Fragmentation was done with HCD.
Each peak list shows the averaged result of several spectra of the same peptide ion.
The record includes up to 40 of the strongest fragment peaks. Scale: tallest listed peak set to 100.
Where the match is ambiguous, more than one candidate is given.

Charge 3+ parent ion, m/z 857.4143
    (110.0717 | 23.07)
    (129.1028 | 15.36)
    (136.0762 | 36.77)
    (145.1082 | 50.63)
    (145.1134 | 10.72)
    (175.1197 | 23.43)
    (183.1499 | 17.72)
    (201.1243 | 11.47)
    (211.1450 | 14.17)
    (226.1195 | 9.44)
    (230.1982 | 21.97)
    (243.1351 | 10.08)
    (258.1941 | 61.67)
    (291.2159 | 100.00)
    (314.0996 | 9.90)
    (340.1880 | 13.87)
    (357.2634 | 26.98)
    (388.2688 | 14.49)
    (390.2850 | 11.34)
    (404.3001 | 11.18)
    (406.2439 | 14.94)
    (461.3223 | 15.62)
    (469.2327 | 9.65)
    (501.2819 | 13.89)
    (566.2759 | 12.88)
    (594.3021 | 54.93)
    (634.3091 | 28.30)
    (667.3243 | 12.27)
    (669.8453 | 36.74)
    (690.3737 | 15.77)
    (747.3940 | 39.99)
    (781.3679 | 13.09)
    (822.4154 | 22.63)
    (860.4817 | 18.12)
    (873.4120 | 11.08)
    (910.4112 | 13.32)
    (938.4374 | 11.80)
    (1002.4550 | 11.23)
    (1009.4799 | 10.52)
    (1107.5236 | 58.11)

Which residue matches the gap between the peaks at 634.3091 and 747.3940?
The gap comes to 113.0849. The residue that fits is leucine or isoleucine (L/I), residue mass 113.0841.

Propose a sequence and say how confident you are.
[+144.1021]-FNNNLIDDTQIEVENTC[+57.0215]DK[+144.1021] 99%

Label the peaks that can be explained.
{"y1": 291.22, "intact tag": 145.11, "b5": 747.39, "b4": 634.31, "b6": 860.48, "y2": 406.24, "y6": 910.41, "y5": 781.37, "y3": 566.28, "y4": 667.32, "y7": 1009.48}

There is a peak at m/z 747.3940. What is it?
m/z 747.3940 represents b5, namely the first 5 residues (FNNNL), charge 1+.

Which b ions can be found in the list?
b4, b5 and b6.

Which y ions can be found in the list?
y1, y2, y3, y4, y5, y6 and y7.